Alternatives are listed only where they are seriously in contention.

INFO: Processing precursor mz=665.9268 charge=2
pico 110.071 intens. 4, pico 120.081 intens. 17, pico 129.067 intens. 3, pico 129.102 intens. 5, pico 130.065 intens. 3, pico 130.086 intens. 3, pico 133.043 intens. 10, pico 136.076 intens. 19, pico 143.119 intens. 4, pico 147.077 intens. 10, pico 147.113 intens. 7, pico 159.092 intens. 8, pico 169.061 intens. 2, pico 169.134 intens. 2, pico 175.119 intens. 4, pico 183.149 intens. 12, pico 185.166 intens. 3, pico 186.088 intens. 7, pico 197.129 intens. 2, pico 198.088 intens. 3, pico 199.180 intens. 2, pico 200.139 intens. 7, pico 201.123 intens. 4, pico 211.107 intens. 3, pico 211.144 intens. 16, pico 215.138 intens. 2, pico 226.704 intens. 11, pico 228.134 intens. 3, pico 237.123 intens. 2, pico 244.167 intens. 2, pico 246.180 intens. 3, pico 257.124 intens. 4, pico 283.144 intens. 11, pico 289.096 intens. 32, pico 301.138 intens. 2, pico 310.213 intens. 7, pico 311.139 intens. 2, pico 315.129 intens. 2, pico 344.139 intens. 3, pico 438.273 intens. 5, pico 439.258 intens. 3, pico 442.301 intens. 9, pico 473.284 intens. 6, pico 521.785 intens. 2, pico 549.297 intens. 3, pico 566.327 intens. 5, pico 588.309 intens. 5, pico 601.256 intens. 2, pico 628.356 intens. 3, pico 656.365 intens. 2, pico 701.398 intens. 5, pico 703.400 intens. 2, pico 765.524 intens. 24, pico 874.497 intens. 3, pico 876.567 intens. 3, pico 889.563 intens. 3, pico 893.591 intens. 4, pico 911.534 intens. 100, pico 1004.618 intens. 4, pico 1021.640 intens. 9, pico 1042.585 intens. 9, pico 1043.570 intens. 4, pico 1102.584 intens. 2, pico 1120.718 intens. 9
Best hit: PLVQQPILPVVK (prob. 0.99)
Modifications: none | Theoretical neutral mass: 1329.8384 Da | Matched intensity: 28% | Backbone bonds with an ion: 7 of 11 | Source protein: RNA-binding protein 26 (RBM26, Q5T8P6) | Organism: Homo sapiens | Neutral mass: 1329.839 Da | Peptide ends: one end was not made by the enzyme | Order not fixed by the main ion series: P1-L2, P6-L8, P9-V10
Assignments:
- y1, 147.113
- y2, 246.180
- y4, 442.301
- y7, 765.524
- y8, 893.591
- y9, 1021.640
- y10, 1120.718
- b2, 211.144
- b3, 310.213
- b4, 438.273
- b5, 566.327
- b8, 889.563
- y1-H2O, 129.102
- y1-NH3, 130.086
- y8-NH3, 876.567
- y9-NH3, 1004.618
- b5-NH3, 549.297
- a2, 183.149

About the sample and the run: Organism(s): Homo sapiens. Sample conditions: material: cell lysate immunoprecipitate; genotype: USP20-Flag overexpression; treatment: control IgG pull-down. The proteins were cleaved with trypsin. Instrument: Orbitrap Exploris 480. Where isotope peaks gave a fragment's charge, it was converted to its singly charged m/z.